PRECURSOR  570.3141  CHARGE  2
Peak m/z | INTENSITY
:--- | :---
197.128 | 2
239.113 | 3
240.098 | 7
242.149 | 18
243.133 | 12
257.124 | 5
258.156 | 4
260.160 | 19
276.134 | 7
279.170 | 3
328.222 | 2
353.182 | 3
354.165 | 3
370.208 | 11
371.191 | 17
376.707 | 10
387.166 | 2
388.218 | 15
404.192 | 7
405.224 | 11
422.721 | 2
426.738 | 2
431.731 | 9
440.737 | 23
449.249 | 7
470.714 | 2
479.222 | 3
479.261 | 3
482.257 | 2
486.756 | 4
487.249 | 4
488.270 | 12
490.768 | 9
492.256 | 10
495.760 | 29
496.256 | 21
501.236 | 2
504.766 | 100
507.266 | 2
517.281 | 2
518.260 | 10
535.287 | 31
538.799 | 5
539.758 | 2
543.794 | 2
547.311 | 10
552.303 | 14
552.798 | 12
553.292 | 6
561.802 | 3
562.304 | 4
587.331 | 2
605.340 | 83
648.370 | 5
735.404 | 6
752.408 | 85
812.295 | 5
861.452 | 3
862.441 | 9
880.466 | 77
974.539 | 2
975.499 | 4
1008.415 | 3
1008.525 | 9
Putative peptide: RTFSLFQQL
ID confidence: 99%
Runners-up: n/a
PTMs: none
Chemical formula: C53H82N14O14
Mass error: +0.1 ppm
Explained intensity: 80%
Cleavages seen: 7 of 8
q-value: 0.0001
Species: Homo sapiens
Neutral mass: 1138.614 Da
Residues the ladder does not order: R1-T2
Identified fragments: y2 (260.160); y3 (388.218); y4 (535.287); y5 (648.370); y6 (735.404); b2 (258.156); b3 (405.224); b4 (492.256); b5 (605.340); b6 (752.408); b6^2+ (376.707); b7 (880.466); b7^2+ (440.737); b8 (1008.525); b8^2+ (504.766); y2-H2O (242.149); y2-NH3 (243.133); y3-H2O (370.208); y3-NH3 (371.191); y4-NH3 (518.260); b5-H2O (587.331); b7-H2O^2+ (431.731); b8-H2O^2+ (495.760); b8-NH3^2+ (496.256); precursor-NH3^2+ (561.802); internal QQ (257.124); internal FQ (276.134); internal FQQ (404.192); precursor-NH3^2+ 13C (562.304)

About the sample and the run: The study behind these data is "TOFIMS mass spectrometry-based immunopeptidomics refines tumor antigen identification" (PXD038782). Sample: Homo sapiens. Conditions of this sample: extract: HLA ligand immunoaffinity purification; method: Orbitrap Fusion Lumos DDA. Was there a digestion step? No, the peptides were measured without protease treatment. Which fragmentation method? CID.